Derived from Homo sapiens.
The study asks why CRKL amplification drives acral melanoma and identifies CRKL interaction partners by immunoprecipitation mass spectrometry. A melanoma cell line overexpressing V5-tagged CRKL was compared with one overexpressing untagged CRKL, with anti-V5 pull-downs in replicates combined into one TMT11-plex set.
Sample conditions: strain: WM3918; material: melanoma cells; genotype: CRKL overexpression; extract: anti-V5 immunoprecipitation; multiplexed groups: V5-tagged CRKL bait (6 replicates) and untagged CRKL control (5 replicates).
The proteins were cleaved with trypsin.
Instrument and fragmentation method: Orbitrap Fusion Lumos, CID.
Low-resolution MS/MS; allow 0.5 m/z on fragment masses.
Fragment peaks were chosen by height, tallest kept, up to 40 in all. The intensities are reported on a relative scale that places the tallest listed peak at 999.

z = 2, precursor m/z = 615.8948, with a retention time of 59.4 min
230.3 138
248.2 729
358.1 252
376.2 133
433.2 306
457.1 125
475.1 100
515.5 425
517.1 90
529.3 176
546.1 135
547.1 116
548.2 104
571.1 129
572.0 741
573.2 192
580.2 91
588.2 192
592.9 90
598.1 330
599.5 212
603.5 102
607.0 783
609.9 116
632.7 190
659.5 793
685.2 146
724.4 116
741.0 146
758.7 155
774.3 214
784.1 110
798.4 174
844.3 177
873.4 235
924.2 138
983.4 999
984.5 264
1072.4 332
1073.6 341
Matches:
1) [TMT6plex]-QVDLIGK[TMT6plex] (99%)
Molecular formula: C50[13C]8H101N11[15N]2O15
Intensity explained: 41%
Cleavages seen: 6 of 6
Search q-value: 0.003
Taxon: Homo sapiens
Specificity: one end was not made by the enzyme
Annotated peaks:
b1: 358.1
y1: 376.2
y2: 433.2
b2: 457.1
y3: 546.1
b3: 572.0
b3 M+1: 573.2
precursor-H2O^2+: 607.0
y4: 659.5
b4: 685.2
y5: 774.3
b5: 798.4
y6: 873.4